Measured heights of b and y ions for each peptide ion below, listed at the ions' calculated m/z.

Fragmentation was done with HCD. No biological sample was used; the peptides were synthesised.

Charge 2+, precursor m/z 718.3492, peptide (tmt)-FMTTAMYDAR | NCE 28
175.119	6 "y1"
246.156	100 "y2"
361.183	1 "y3"
377.239	8 "b1"
508.279	5 "b2"
524.246	2 "y4"
609.327	4 "b3"
655.287	1 "y5"
710.374	5 "b4"
726.324	1 "y6"
781.412	7 "b5"
827.372	2 "y7"
912.452	6 "b6"
928.419	3 "y8"
1059.460	5 "y9"
1190.542	52 "b8"
1261.579	2 "b9"

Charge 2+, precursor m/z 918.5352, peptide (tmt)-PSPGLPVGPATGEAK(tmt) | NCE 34
327.223	2 "b1"
376.276	41 "y1"
414.255	69 "b2"
447.313	37 "y2"
480.272	2 "y8++"
568.329	34 "b4"
578.332	10 "y10++"
633.377	22 "y4"
634.874	2 "y11++"
681.413	100 "b5"
711.911	8 "y13++"
734.425	15 "y5"
778.466	6 "b6"
805.462	5 "y6"
877.534	29 "b7"
902.514	23 "y7"
934.556	15 "b8"
959.536	53 "y8"
1058.604	6 "y9"
1102.646	4 "b10"
1155.657	78 "y10"
1203.693	2 "b11"
1268.741	3 "y11"
1325.763	2 "y12"
1389.758	5 "b13"
1422.815	13 "y13"
1460.795	3 "b14"

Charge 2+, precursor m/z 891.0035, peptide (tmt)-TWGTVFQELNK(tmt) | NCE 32
331.218	100 "b1"
376.276	71 "y1"
490.319	71 "y2"
517.297	43 "b2"
574.319	29 "b3"
603.403	43 "y3"
675.366	43 "b4"
732.445	29 "y4"
774.435	43 "b5"
860.504	29 "y5"
921.503	14 "b6"
1007.572	29 "y6"
1264.710	14 "y9"

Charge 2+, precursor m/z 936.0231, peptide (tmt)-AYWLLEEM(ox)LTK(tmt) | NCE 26
301.207	74 "b1"
376.276	64 "y1"
464.271	85 "b2"
477.323	56 "y2"
590.407	31 "y3"
611.352	3 "y8++"
650.350	80 "b3"
737.443	27 "y4"
763.434	100 "b4"
785.923	5 "y10++"
866.485	39 "y5"
876.518	78 "b5"
995.528	48 "y6"
1005.561	58 "b6"
1108.612	58 "y7"
1134.603	41 "b7"
1221.696	34 "y8"
1281.639	12 "b8"
1394.723	16 "b9"
1407.776	26 "y9"
1495.770	16 "b10"
1570.839	18 "y10"

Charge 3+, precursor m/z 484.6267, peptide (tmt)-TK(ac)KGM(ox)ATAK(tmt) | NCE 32
224.160	1 "y2++"
274.684	2 "y3++"
315.213	32 "b3++"
343.724	26 "b4++"
376.276	45 "y1"
383.720	2 "y5++"
417.241	22 "b5++"
447.313	96 "y2"
452.760	16 "b6++"
503.284	6 "b7++"
538.802	2 "b8++"
548.361	100 "y3"
619.398	81 "y4"
629.418	16 "b3"
686.440	7 "b4"
766.433	3 "y5"
823.455	8 "y6"
833.475	2 "b5"

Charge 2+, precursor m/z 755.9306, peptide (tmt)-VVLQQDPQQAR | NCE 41
175.119	20 "y1"
246.156	3 "y2"
329.239	36 "b1"
374.215	3 "y3"
428.307	29 "b2"
502.273	1 "y4"
541.391	16 "b3"
599.326	100 "y5"
669.450	9 "b4"
797.508	4 "b5"
842.411	1 "y7"
912.535	15 "b6"
970.470	1 "y8"
1083.554	3 "y9"
1182.623	4 "y10"

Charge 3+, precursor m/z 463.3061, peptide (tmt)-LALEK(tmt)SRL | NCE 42
132.102	5 "y1"
288.203	5 "y2"
343.254	50 "b1"
366.750	9 "y4++"
375.235	6 "y3"
414.291	100 "b2"
431.271	6 "y5++"
487.813	4 "y6++"
507.342	27 "b5++"
523.332	32 "y7++"
527.375	33 "b3"
550.858	20 "b6++"
656.418	16 "b4"
861.536	4 "y5"
974.620	2 "y6"
1045.657	5 "y7"

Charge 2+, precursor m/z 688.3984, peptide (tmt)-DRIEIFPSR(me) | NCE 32
189.135	46 "y1"
345.197	15 "b1"
372.216	4 "b4++"
373.219	10 "y3"
428.758	2 "b5++"
501.298	7 "b2"
502.292	8 "b6++"
516.303	100 "y8++"
520.288	3 "y4"
550.819	3 "b7++"
594.335	11 "b8++"
633.372	20 "y5"
743.425	15 "b4"
762.414	4 "y6"
856.509	3 "b5"
875.499	9 "y7"
1003.577	11 "b6"
1031.600	4 "y8"
1187.662	15 "b8"

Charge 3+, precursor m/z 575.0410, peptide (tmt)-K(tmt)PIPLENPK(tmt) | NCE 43
237.168	11 "y2++"
294.218	47 "b1++"
342.744	33 "b2++"
376.276	38 "y1"
399.286	90 "b3++"
447.812	6 "b4++"
463.779	2 "y6++"
473.328	100 "y2"
504.355	14 "b5++"
568.876	8 "b6++"
625.897	4 "b7++"
684.481	5 "b2"
716.414	12 "y4"
797.565	9 "b3"
829.498	5 "y5"
926.551	15 "y6"
1007.702	2 "b5"
1136.688	4 "y8"
1250.787	1 "b7"

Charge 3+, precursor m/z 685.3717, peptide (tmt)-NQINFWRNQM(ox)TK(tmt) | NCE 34
344.213	42 "b1"
376.276	100 "y1"
472.272	50 "b2"
477.323	46 "y2"
585.356	38 "b3"
594.827	35 "b7++"
624.359	12 "y3"
651.849	15 "b8++"
678.358	8 "y8++"
699.399	54 "b4"
715.878	15 "b9++"
735.380	12 "y9++"
752.417	4 "y4"
791.922	4 "y10++"
846.467	50 "b5"
855.951	8 "y11++"
866.460	12 "y5"
1032.546	12 "b6"

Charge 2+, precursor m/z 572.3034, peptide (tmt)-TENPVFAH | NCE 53
156.077	82 "y1"
227.114	9 "y2"
331.218	23 "b1"
460.260	69 "b2"
574.303	100 "b3"
671.356	10 "b4"
770.425	1 "b5"

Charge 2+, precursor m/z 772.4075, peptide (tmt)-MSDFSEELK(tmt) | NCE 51
361.211	38 "b1"
376.276	27 "y1"
448.243	19 "b2"
489.360	10 "y2"
491.276	17 "y6++"
563.270	100 "b3"
618.402	3 "y3"
710.338	12 "b4"
747.445	1 "y4"
797.370	9 "b5"
926.413	5 "b6"

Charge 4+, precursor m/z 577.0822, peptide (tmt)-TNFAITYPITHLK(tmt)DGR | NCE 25
232.140	5 "y2"
422.589	20 "y9+++"
445.261	5 "b2"
476.944	8 "y10+++"
477.788	2 "y6++"
510.626	5 "y11+++"
528.312	3 "y7++"
548.321	3 "y12+++"
584.854	5 "y8++"
592.329	13 "b3"
633.380	100 "y9++"
663.366	30 "b4"
692.063	3 "b14+++"
714.912	21 "y10++"
765.435	42 "y11++"
776.450	13 "b5"
821.978	15 "y12++"
857.496	2 "y13++"
877.498	12 "b6"
1040.561	4 "b7"

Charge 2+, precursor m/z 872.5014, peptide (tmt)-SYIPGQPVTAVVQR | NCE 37
175.119	22 "y1"
303.178	3 "y2"
317.202	51 "b1"
402.246	4 "y3"
480.266	100 "b2"
501.314	3 "y4"
572.352	4 "y5"
593.350	60 "b3"
673.399	5 "y6"
747.424	5 "b5"
772.468	2 "y7"
869.520	23 "y8"
875.482	23 "b6"
997.579	2 "y9"
1054.600	7 "y10"
1071.604	1 "b8"
1151.653	82 "y11"
1172.651	1 "b9"
1243.688	1 "b10"
1264.737	8 "y12"
1427.801	6 "y13"